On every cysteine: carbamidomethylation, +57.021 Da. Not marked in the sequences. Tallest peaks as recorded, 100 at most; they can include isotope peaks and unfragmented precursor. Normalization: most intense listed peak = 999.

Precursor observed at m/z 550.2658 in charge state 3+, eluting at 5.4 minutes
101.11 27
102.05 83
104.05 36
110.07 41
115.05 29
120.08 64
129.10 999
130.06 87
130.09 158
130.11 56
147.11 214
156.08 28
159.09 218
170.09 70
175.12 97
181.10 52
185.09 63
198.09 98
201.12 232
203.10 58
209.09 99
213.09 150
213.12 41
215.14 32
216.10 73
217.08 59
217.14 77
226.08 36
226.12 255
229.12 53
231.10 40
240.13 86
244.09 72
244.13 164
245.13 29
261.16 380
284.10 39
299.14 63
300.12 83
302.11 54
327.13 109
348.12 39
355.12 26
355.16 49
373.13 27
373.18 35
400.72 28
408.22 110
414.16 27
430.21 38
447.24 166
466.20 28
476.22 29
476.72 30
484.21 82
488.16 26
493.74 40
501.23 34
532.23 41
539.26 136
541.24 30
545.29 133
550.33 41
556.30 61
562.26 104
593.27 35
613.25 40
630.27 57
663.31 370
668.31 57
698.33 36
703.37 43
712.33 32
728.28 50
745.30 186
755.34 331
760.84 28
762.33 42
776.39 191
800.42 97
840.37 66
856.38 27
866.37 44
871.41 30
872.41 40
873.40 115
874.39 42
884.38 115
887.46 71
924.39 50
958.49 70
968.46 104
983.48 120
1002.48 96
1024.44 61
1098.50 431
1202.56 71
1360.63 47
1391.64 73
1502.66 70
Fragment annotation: 101.11 [a1]; 102.05 [imm(E)]; 129.10 [y1-H2O]; 130.09 [y1-NH3]; 130.11 [y1-H2O M+1]; 147.11 [y1]; 159.09 [imm(W)]; 240.13 [b2-H2O]; 244.13 [y2-NH3]; 245.13 [y2-NH3 M+1]; 261.16 [y2]; 355.16 [b3-NH3]; 373.13 [internal-ENE]; 430.21 [y3-NH3]; 447.24 [y3]; 488.16 [internal-NEED]; 493.74 [b8²⁺]; 501.23 [b4]; 562.26 [y4]; 593.27 [b10-NH3²⁺]; 613.25 [b5-NH3]; 630.27 [b5]; 663.31 [y5]; 728.28 [b6-NH3]; 745.30 [b6]; 760.84 [y12²⁺]; 776.39 [y6]; 873.40 [b7]; 887.46 [y7-NH3]; 1002.48 [y8-NH3]; 1202.56 [b10]; 1391.64 [y11]; 1502.66 [b12]
Plausible peptides: {"KENEEDKLTDWNK": 0.99}
Mods: none; Formula: C70H109N19O27; Mass error: +0.9 ppm; Backbone bonds with an ion: 11 of 12; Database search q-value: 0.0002; Measured neutral mass: 1647.776 Da; Residues the ladder does not order: N3-E4
Apparently also in the isolation window: GGTESEMFNK (2+, m/z 550.24): 115.05 [b2]; 216.10 [b3]; 408.22 [y3]; 539.26 [y4]; 755.34 [y6]; 884.38 [y7]

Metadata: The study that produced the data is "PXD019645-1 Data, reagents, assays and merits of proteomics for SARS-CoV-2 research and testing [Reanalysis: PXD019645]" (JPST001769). Peptides were generated by digestion with trypsin. Instrument | Orbitrap Fusion Lumos.